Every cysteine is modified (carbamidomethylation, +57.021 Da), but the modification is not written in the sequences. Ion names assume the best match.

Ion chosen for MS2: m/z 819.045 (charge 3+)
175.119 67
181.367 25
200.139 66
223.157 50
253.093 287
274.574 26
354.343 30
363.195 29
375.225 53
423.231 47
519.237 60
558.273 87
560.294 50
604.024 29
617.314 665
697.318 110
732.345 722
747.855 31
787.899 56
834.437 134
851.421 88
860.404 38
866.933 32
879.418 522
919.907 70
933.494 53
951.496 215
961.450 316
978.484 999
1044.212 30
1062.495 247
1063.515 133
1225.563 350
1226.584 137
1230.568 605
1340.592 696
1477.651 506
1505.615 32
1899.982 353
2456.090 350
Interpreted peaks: y1 +R = 175.119; y3 +TF = 423.231; y4 +H = 560.294; y5 +G = 617.314; y7 +QD = 860.404; y8 +T = 961.450; y9 +T = 1062.495; y10 +Y = 1225.563; y11 +D = 1340.592; y12 +H = 1477.651; b5 = 519.237; b7 +VN = 732.345; b8 +F = 879.418; b9 +V = 978.484; b10++ +H = 558.273; b11 +D = 1230.568; b12++ +Y = 697.318; b13++ +T = 747.855; b16++ +TQD = 919.907; a8 = 851.421; internal-HD = 253.093
Match: RGSSMVNFVHDYTTQDGHTFR (99%)
Formula: C105H155N33O34S; Calculated monoisotopic mass: 2454.1135 Da; Share of listed intensity explained: 78%; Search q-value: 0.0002; From protein: 30S ribosomal protein S3ae (rps3ae, A0A060HH27); Species: Nitrososphaera viennensis; Neutral mass: 2454.113 Da; Order not fixed by the main ion series: R1-M5, V6-N7, Q15-D16, T19-F20

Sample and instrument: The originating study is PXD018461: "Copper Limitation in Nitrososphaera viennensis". The sample is from Nitrososphaera viennensis EN76. Experimental condition: strain: EN76; material: cells; treatment: copper limitation (TETA chelator); time: 13 days; extract: TRIzol protein extract. The protease here was trypsin. Data were collected on Q Exactive Plus. These are deconvoluted peaks, so an ion of higher charge, the precursor included, can appear at its 1+ m/z.